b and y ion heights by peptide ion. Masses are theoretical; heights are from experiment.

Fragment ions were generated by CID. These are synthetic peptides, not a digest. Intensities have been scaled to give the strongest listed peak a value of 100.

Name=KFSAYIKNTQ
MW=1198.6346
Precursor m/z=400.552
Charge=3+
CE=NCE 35
# m/z | norm. int. [%] | ion
147.076 | 9 | y1
182.105 | 1 | b3(2+)
217.624 | 1 | b4(2+)
245.635 | 3 | y4(2+)
248.124 | 3 | y2
276.171 | 2 | b2
299.155 | 9 | b5(2+)
302.177 | 24 | y5(2+)
355.697 | 25 | b6(2+)
362.167 | 7 | y3
363.203 | 2 | b3
383.708 | 21 | y6(2+)
419.227 | 1 | y7(2+)
419.745 | 2 | b7(2+)
434.240 | 46 | b4
462.743 | 1 | y8(2+)
476.766 | 6 | b8(2+)
490.262 | 91 | y4
527.290 | 72 | b9(2+)
536.277 | 34 | y9(2+)
597.303 | 100 | b5
603.346 | 27 | y5
710.387 | 12 | b6
766.409 | 1 | y6
837.446 | 1 | y7
838.482 | 2 | b7
924.479 | 1 | y8
952.525 | 1 | b8
1053.573 | 1 | b9
//

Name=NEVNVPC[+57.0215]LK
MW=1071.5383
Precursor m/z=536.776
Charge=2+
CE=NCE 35
# m/z | norm. int. [%] | ion
244.093 | 33 | b2
259.144 | 1 | y4(2+)
260.197 | 1 | y2
308.678 | 1 | y5(2+)
343.161 | 40 | b3
365.699 | 1 | y6(2+)
415.234 | 3 | y7(2+)
420.228 | 1 | y3
457.204 | 11 | b4
479.755 | 3 | y8(2+)
517.280 | 100 | y4
556.273 | 51 | b5
616.349 | 14 | y5
653.325 | 1 | b6
730.392 | 75 | y6
813.356 | 1 | b7
829.460 | 72 | y7
926.440 | 7 | b8
958.503 | 1 | y8
//

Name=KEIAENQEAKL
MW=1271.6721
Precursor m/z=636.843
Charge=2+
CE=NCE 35
# m/z | norm. int. [%] | ion
258.145 | 9 | b2
260.197 | 17 | y2
286.158 | 1 | b5(2+)
331.234 | 24 | y3
343.179 | 1 | b6(2+)
371.229 | 15 | b3
407.209 | 1 | b7(2+)
416.214 | 1 | y7(2+)
442.266 | 15 | b4
451.733 | 1 | y8(2+)
460.277 | 7 | y4
471.730 | 3 | b8(2+)
507.249 | 2 | b9(2+)
508.275 | 1 | y9(2+)
571.296 | 43 | b10(2+)
571.309 | 43 | b5
588.335 | 4 | y5
685.352 | 8 | b6
702.378 | 24 | y6
813.410 | 12 | b7
831.421 | 20 | y7
902.458 | 43 | y8
942.453 | 49 | b8
1013.490 | 100 | b9
1015.542 | 46 | y9
1141.585 | 4 | b10
1144.584 | 42 | y10
//

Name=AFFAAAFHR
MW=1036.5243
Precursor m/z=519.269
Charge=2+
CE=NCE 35
# m/z | norm. int. [%] | ion
175.119 | 8 | y1
219.113 | 23 | b2
301.164 | 6 | y5(2+)
312.178 | 13 | y2
336.682 | 4 | y6(2+)
366.181 | 31 | b3
410.217 | 100 | y7(2+)
432.214 | 5 | b8(2+)
437.218 | 20 | b4
459.246 | 34 | y3
483.751 | 16 | y8(2+)
508.255 | 20 | b5
530.283 | 53 | y4
579.293 | 14 | b6
601.320 | 75 | y5
672.358 | 56 | y6
726.361 | 7 | b7
819.426 | 54 | y7
863.420 | 13 | b8
966.494 | 1 | y8
//

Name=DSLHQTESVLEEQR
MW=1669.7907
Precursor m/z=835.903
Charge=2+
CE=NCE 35
# m/z | norm. int. [%] | ion
303.178 | 14 | y2
316.150 | 1 | b3
406.183 | 1 | b7(2+)
432.220 | 13 | y3
453.209 | 29 | b4
495.249 | 1 | y8(2+)
499.233 | 1 | b9(2+)
561.263 | 24 | y4
581.268 | 33 | b5
609.802 | 2 | y10(2+)
620.296 | 1 | b11(2+)
674.347 | 37 | y5
678.331 | 85 | y11(2+)
682.315 | 14 | b6
734.873 | 12 | y12(2+)
748.847 | 1 | b13(2+)
773.415 | 12 | y6
778.389 | 39 | y13(2+)
811.358 | 19 | b7
860.447 | 43 | y7
898.390 | 4 | b8
989.490 | 31 | y8
997.458 | 9 | b9
1090.537 | 100 | y9
1110.543 | 18 | b10
1218.596 | 69 | y10
1239.585 | 15 | b11
1355.655 | 10 | y11
1368.628 | 17 | b12
1468.739 | 1 | y12
1496.686 | 7 | b13
//

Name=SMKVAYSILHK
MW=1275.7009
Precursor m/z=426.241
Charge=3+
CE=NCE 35
# m/z | norm. int. [%] | ion
147.113 | 7 | y1
174.091 | 1 | b3(2+)
199.132 | 4 | y3(2+)
219.080 | 12 | b2
255.674 | 14 | y4(2+)
259.144 | 2 | b5(2+)
284.172 | 12 | y2
299.190 | 47 | y5(2+)
340.675 | 8 | b6(2+)
347.175 | 6 | b3
380.721 | 32 | y6(2+)
384.191 | 9 | b7(2+)
397.256 | 100 | y3
416.240 | 13 | y7(2+)
440.733 | 2 | b8(2+)
446.243 | 7 | b4
465.774 | 25 | y8(2+)
497.276 | 1 | b9(2+)
510.340 | 47 | y4
517.280 | 46 | b5
529.821 | 97 | y9(2+)
565.805 | 29 | b10(2+)
595.342 | 25 | y10(2+)
597.372 | 94 | y5
680.344 | 29 | b6
760.435 | 9 | y6
767.376 | 33 | b7
831.472 | 7 | y7
880.460 | 5 | b8
930.541 | 6 | y8
993.544 | 5 | b9
//

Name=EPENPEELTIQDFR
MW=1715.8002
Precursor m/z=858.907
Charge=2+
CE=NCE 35
# m/z | norm. int. [%] | ion
322.187 | 32 | y2
356.145 | 14 | b3
437.214 | 23 | y3
470.188 | 9 | b4
565.273 | 99 | y4
567.241 | 5 | b5
624.317 | 23 | y10(2+)
678.357 | 72 | y5
681.338 | 15 | y11(2+)
696.284 | 1 | b6
745.860 | 4 | y12(2+)
779.405 | 100 | y6
794.386 | 4 | y13(2+)
825.326 | 3 | b7
892.489 | 62 | y7
938.410 | 7 | b8
1021.531 | 49 | y8
1039.458 | 3 | b9
1150.574 | 9 | y9
1152.542 | 6 | b10
1247.627 | 80 | y10
1280.600 | 2 | b11
1361.670 | 8 | y11
1395.627 | 7 | b12
1490.712 | 1 | y12
1542.696 | 2 | b13
//